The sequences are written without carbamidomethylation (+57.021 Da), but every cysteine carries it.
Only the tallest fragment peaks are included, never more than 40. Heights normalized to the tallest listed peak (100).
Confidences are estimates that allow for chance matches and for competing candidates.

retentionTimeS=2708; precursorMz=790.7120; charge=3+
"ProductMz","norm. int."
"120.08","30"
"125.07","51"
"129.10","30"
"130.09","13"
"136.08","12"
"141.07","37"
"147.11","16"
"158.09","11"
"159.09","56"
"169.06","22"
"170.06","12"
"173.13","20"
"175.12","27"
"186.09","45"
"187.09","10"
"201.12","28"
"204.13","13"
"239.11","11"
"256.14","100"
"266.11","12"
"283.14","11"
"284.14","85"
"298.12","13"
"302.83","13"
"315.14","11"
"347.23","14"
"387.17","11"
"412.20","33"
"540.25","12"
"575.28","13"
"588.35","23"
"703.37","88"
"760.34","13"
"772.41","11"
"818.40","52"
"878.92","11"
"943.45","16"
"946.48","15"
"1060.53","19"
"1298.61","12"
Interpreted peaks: int. PW-CO (256.14); y6 (703.37); int. PW (284.14); imm. W (159.09); y7 (818.40); b2 (186.09); int. PWQ (412.20); imm. F (120.08); y1-H2O (129.10); y5 (588.35); b2-NH3 (169.06); y9 (1060.53); y1 (147.11); b8 (943.45); y8 (946.48); y2 (204.13); y1-NH3 (130.09); int. PWQQ (540.25); b3-NH3 (266.11); b3 (283.14); int. TH (239.11); a2 (158.09); int. WQ (315.14); y15-NH3++ (878.92); b2 iso1 (187.09)
Putative IDs: {"ANPWQQFAETHNKN[Deamidated]DRVEGK": "near certain"}
Calculated monoisotopic mass: 2369.1149 Da
Error: -0.3 ppm
Explained intensity: 72%
Backbone bonds with an ion: 10 of 19
Protein match: 30S ribosomal protein S1 (rpsA, B4ET27)
Location: 351-370
Order taken from the database: A1-N2, W4-A8, E9-H11, R16-E18

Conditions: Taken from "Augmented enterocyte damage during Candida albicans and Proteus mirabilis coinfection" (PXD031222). Species in the dataset: Candida albicans and Proteus mirabilis HI4320. Sample details: strain: HI4320; medium: KBM cell culture medium; treatment: none (unconditioned medium); time: 5 h. Peptides were generated by digestion with trypsin. Measurements were performed with Q Exactive HF as the instrument.